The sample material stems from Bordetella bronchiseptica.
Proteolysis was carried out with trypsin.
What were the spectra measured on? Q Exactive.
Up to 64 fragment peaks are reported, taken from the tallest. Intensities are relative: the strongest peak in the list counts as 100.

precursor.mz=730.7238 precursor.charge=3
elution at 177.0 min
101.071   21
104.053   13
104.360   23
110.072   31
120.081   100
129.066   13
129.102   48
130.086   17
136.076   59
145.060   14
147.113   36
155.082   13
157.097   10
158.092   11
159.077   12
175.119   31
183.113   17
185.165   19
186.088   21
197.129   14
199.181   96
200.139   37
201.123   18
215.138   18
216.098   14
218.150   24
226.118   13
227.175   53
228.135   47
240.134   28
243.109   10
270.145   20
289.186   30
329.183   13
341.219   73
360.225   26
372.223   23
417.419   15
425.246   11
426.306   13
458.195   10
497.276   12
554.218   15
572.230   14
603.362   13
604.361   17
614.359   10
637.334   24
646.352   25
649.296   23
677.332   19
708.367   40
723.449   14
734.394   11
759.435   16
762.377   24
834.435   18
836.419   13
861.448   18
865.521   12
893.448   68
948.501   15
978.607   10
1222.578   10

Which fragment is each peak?
101.071 -> immonium Q | 129.102 -> y1-H2O+ | 130.086 -> y1-NH3+ | 136.076 -> immonium Y | 147.113 -> y1+ | 199.181 -> a2+ | 200.139 -> y2-H2O+ | 201.123 -> y2-NH3+ | 216.098 -> internal GAS | 218.150 -> y2+ | 227.175 -> b2+ | 228.135 -> internal VGA | 243.109 -> internal GNA | 289.186 -> y3+ | 329.183 -> internal NIT | 341.219 -> b3+ | 360.225 -> y4+ | 637.334 -> y6+ | 708.367 -> y7+ | 836.419 -> y8+ | 893.448 -> y9+ | 1222.578 -> y13+

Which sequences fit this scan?
IINITSVVGASGNAGQANYAAAK - very strong, 99%